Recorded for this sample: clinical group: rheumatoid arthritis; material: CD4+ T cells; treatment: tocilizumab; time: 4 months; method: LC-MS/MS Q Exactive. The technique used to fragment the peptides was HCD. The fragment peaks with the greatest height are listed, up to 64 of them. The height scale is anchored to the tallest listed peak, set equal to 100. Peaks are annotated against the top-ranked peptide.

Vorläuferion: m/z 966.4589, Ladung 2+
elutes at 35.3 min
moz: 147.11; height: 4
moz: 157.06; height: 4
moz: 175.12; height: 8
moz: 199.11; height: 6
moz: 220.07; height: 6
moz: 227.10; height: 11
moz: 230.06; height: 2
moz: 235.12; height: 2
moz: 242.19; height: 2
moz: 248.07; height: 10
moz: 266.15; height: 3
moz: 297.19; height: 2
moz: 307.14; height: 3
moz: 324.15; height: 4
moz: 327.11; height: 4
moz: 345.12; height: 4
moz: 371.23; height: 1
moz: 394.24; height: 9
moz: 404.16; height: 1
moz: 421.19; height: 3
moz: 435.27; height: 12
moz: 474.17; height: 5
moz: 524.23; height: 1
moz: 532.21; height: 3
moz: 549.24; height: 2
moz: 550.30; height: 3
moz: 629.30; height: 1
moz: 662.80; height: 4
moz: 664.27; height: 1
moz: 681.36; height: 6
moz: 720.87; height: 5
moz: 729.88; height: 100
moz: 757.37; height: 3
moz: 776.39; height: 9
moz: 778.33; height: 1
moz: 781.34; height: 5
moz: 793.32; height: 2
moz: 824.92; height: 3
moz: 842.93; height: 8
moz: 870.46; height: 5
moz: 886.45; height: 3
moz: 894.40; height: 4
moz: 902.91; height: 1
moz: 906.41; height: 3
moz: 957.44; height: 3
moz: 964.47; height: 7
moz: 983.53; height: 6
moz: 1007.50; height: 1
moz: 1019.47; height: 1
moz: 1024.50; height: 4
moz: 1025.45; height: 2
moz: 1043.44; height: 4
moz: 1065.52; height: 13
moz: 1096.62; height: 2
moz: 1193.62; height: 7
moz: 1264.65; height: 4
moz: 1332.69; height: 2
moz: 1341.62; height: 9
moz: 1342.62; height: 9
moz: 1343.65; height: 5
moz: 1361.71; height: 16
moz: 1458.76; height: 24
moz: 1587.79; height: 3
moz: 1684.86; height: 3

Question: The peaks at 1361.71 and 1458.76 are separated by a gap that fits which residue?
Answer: Between the peaks lies a gap of 97.05, matching proline (P), for which the residue mass is 97.05.

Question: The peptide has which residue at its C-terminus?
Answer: The residue is arginine (R).

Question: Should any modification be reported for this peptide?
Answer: Yes. The peptide carries the following: carbamidomethylation on C1.

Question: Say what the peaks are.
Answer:
* 175.12 = y1 +R
* 435.27 = y3 +FI
* 550.30 = y4 +D
* 776.39 = y6 +PE
* 964.47 = y8 +ST
* 1065.52 = y9 +T
* 1193.62 = y10 +K
* 1264.65 = y11 +A
* 1361.71 = y12 +P
* 681.36 = y12 2+
* 1458.76 = y13 +P
* 729.88 = y13 2+
* 1587.79 = y14 +E
* 1684.86 = y15 +P
* 842.93 = y15 2+
* 886.45 = y16 2+ +S
* 248.07 = b2 +C(cam)S
* 345.12 = b3 +P
* 474.17 = b4 +E
* 720.87 = y13-H2O 2+
* 230.06 = b2-H2O
* 327.11 = b3-H2O
* 220.07 = a2
* 957.44 = parent-H2O 2+
* 199.11 = TP internal
* 227.10 = PE internal
* 266.15 = PPA internal
* 297.19 = PAK internal
* 324.15 = PEP internal
* 394.24 = PPAK internal

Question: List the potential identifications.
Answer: C(cam)SPEPPAKTSTPEDFIR
Chance of being right: 99%
Close rivals: none in contention

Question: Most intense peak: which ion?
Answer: The peak at m/z 729.88 comes from y13 2+, that is, the last 13 residues (PPAKTSTPEDFIR), charge 2+.

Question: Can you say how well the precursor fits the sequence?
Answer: Theoretical m/z 966.4620; mass error -3.2 ppm.

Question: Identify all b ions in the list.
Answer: b2, b3 and b4.